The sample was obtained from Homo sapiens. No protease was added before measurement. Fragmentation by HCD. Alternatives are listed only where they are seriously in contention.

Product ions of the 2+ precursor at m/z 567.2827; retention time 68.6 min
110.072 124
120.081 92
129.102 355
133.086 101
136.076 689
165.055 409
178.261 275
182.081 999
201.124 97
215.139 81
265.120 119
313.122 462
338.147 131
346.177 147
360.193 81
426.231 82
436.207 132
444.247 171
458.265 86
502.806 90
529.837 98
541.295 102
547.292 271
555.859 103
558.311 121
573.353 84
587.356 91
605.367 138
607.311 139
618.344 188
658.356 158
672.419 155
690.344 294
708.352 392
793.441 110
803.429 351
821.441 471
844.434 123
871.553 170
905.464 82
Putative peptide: SEKVYTIMY (confidence 0.99)
Elemental formula: C52H80N10O16S
Theoretical neutral mass: 1132.5474 Da
Precursor mass error: +3.0 ppm
Share of listed intensity explained: 54%
Backbone bonds with an ion: 5 of 8
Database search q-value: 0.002
From protein: Tyrosine-protein kinase BTK (BTK, Q06187)
Protein's organism: Homo sapiens
What each peak is:
110.072 124 n/a
120.081 92 n/a
129.102 355 n/a
133.086 101 n/a
136.076 689 imm. Y
165.055 409 n/a
178.261 275 n/a
182.081 999 y1
201.124 97 n/a
215.139 81 int. TI
265.120 119 int. YT
313.122 462 y2
338.147 131 n/a
346.177 147 int. TIM
360.193 81 n/a
426.231 82 b4-H2O
436.207 132 n/a
444.247 171 b4
458.265 86 n/a
502.806 90 n/a
529.837 98 n/a
541.295 102 n/a
547.292 271 n/a
555.859 103 n/a
558.311 121 n/a
573.353 84 n/a
587.356 91 n/a
605.367 138 n/a
607.311 139 b5
618.344 188 n/a
658.356 158 n/a
672.419 155 n/a
690.344 294 b6-H2O
708.352 392 b6
793.441 110 a7
803.429 351 b7-H2O
821.441 471 b7
844.434 123 n/a
871.553 170 n/a
905.464 82 n/a